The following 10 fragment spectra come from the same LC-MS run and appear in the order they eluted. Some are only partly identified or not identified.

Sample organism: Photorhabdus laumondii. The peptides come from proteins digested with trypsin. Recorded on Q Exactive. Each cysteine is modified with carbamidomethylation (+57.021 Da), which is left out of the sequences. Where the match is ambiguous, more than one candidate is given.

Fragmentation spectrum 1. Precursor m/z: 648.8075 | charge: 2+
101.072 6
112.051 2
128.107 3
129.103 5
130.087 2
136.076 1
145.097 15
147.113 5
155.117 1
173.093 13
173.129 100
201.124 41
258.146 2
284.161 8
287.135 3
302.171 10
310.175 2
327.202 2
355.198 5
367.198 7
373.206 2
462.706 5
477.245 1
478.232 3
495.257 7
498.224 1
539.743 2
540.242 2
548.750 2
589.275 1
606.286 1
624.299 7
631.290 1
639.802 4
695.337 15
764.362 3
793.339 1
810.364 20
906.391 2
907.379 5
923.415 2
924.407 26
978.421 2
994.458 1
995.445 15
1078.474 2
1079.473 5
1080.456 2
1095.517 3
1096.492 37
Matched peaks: no ion series assigned
Peptide: no confident match
A peptide near this m/z would explain some peaks: TVTANNAEQGYK, charge 2, m/z 648.31; its peaks: 147.113 [y1]; 201.124 [b2]; 302.171 [b3]; 310.175 [y2]; 367.198 [y3]; 373.206 [b4]; 495.257 [y4]; 624.299 [y5]; 695.337 [y6]; 923.415 [y8]; 994.458 [y9]; 1095.517 [y10]

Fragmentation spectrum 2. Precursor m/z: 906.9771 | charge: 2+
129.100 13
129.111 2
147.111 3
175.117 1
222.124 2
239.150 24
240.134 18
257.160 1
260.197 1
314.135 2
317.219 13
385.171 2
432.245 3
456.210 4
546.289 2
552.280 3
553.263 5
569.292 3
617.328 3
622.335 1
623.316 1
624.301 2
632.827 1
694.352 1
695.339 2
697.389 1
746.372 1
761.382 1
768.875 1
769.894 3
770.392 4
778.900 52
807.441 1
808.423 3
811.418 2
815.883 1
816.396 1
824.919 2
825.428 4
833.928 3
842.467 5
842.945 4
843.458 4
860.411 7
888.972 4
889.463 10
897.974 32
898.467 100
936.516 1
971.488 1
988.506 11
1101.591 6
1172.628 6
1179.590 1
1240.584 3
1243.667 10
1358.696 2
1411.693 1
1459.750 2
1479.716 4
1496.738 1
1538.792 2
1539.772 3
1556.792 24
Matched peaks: no ion series assigned
Peptide: unassigned

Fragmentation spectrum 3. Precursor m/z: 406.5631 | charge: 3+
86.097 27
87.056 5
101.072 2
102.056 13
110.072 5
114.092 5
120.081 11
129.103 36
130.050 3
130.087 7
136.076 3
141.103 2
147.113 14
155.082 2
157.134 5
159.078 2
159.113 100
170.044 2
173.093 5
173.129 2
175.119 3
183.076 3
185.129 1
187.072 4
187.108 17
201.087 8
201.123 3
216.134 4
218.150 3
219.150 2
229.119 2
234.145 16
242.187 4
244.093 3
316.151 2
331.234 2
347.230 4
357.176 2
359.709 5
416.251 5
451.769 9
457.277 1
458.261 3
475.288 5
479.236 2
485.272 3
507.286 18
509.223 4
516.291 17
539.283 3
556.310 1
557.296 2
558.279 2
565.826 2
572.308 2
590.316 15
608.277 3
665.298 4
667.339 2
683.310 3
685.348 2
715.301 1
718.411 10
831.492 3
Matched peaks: 147.113 [y1]; 201.123 [b2]; 458.261 [b5]; 129.103 [y1-18]; 130.087 [y1-17]; 187.108 [y3-17^2]; 173.129 [a2]
Peptide: VTGVTVGVDKDK (prob. 65%); or LDEATRDRIK picked at isotope +1 (prob. 5%); or something else (prob. 30%)

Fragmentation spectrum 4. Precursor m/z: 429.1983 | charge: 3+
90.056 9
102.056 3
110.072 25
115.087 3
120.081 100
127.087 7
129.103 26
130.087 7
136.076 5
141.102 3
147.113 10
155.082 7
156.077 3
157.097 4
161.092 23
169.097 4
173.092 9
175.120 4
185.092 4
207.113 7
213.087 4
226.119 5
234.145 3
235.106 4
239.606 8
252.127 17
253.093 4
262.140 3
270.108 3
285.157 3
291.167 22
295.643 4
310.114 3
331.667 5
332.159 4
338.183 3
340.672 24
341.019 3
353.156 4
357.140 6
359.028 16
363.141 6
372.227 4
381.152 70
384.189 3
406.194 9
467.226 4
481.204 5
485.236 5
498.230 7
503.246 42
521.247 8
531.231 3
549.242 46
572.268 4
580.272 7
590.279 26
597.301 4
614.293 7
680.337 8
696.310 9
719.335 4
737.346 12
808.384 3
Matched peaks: no ion series assigned
Peptide: no confident match

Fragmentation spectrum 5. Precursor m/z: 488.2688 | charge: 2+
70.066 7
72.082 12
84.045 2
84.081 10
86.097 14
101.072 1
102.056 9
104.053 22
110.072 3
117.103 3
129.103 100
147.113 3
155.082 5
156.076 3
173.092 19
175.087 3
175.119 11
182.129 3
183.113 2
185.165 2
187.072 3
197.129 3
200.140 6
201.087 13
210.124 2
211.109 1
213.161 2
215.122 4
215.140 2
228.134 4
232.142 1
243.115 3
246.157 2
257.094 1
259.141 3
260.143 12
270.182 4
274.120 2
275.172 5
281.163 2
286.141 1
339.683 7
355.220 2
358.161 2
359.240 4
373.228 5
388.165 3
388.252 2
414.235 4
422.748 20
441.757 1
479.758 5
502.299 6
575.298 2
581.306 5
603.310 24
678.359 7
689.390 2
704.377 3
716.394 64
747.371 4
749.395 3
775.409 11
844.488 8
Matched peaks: 175.119 [y1]; 246.157 [y2]; 359.240 [y3]; 603.310 [y5]; 716.394 [y6]; 844.488 [y7]; 422.748 [y7^2]; 260.143 [b2]; 373.228 [b3]; 414.235 [y7-17^2]; 243.115 [b2-17]; 355.220 [b3-18]; 479.758 [prec-17^2]; 358.161 [int. LDE]; 84.045 [imm. E-18]; 84.081 [imm. K-17]; 86.097 [imm. L/I]; 102.056 [imm. E]; 104.053 [imm. M]
Peptide: MKLDEIAR (prob. 90%)
Calculated monoisotopic mass: 974.5219 Da; Order not fixed by the main ion series: D4-E5

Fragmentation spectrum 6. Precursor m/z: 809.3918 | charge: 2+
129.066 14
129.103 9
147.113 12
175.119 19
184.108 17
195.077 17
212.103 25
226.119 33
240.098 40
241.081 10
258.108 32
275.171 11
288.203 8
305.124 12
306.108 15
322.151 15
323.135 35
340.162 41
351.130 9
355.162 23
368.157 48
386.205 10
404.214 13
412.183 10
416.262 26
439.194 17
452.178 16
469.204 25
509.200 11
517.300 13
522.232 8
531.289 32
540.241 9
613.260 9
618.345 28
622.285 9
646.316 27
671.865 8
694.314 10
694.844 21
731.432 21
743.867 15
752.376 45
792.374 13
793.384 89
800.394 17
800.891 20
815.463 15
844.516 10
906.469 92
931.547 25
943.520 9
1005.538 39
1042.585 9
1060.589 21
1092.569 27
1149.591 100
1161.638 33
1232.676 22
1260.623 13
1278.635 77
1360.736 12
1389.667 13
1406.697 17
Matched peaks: no ion series assigned
Peptide: unassigned

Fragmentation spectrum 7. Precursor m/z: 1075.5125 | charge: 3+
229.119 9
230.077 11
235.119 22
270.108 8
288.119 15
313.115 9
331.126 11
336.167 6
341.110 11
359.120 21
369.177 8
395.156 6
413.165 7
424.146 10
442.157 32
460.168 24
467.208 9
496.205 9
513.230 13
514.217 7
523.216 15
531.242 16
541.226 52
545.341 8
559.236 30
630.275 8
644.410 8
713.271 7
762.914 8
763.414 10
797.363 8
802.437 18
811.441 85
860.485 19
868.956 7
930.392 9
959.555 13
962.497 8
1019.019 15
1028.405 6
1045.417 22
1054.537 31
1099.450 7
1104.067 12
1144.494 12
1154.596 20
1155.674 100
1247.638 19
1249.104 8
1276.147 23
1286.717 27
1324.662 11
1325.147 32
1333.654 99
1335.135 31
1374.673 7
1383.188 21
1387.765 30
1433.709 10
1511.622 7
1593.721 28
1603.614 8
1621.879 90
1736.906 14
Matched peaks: no ion series assigned
Peptide: no confident match

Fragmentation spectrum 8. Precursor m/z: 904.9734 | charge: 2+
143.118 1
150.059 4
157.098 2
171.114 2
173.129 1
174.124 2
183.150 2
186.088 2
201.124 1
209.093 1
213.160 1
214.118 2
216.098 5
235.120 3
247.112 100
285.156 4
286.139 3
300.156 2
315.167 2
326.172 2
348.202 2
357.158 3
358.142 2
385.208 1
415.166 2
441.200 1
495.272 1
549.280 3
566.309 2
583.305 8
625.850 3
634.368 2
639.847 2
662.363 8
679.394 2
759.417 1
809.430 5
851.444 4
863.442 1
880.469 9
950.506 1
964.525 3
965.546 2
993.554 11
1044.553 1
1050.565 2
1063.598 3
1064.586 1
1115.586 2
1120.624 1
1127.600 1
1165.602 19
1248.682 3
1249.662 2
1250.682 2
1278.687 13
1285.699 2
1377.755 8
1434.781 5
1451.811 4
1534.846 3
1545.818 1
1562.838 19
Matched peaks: no ion series assigned
Peptide: no confident match

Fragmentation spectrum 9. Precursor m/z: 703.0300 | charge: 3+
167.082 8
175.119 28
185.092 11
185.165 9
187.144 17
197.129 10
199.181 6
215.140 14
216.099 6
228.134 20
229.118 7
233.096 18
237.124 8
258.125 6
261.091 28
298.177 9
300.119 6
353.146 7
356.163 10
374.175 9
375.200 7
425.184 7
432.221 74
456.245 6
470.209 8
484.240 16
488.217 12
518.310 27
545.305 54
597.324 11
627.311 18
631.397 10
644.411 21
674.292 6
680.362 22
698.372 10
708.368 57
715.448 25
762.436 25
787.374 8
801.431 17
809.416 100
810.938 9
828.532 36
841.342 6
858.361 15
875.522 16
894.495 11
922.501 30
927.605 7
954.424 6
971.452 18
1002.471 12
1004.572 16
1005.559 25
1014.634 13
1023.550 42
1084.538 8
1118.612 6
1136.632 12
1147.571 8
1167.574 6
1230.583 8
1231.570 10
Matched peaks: no ion series assigned
Peptide: no confident match

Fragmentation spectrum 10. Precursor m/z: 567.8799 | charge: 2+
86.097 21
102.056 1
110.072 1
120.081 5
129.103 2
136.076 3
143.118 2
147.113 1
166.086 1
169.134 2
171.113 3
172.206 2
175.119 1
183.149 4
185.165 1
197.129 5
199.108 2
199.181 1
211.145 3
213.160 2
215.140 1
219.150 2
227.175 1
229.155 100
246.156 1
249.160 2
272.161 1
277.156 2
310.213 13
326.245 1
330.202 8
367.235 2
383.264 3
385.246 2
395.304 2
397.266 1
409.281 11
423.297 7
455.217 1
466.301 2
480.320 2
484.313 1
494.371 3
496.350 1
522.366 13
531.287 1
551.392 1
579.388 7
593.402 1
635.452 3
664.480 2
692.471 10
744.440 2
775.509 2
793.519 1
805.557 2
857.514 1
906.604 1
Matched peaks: no ion series assigned
Peptide: no confident match